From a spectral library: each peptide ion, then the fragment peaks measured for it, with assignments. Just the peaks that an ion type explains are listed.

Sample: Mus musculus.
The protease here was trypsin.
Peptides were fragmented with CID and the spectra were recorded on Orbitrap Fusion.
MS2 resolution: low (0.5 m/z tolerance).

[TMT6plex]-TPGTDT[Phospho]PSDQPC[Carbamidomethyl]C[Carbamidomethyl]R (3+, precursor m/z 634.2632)
331.2=0.05 "b1"
428.2=0.02 "b2"
495.2=0.03 "y3"
551.7=0.02 "y9-H3PO4^2"
592.3=0.31 "y4"
593.4=0.05 "y4 iso1"
601.0=0.11 "y9^2"
601.8=1.00 "parent-H3PO4^3"
646.3=0.11 "b10-H2O^2"
701.4=0.06 "b5"
720.4=0.06 "y5"
1181.6=0.03 "b9"
1309.6=0.02 "b10"
Certainty: fairly high, 95%

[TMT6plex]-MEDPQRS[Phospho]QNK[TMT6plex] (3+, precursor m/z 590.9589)
493.8=0.05 "b6^2"
534.9=0.62 "y7-H3PO4^2 or y6^2"
558.4=1.00 "parent-H3PO4^3"
583.9=0.56 "y7^2"
605.3=0.56 "b3"
606.3=0.14 "b3 iso1"
Certainty: high, 99%

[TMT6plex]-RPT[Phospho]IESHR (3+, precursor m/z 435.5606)
175.2=0.02 "y1"
283.6=0.04 "b3-H3PO4^2"
340.2=0.04 "b4-H3PO4^2"
386.5=0.05 "b1"
399.3=0.02 "y3"
403.0=1.00 "parent-H3PO4^3"
516.9=0.03 "b7-H3PO4^2"
556.9=0.04 "b7-H2O^2"
Certainty: high, 99%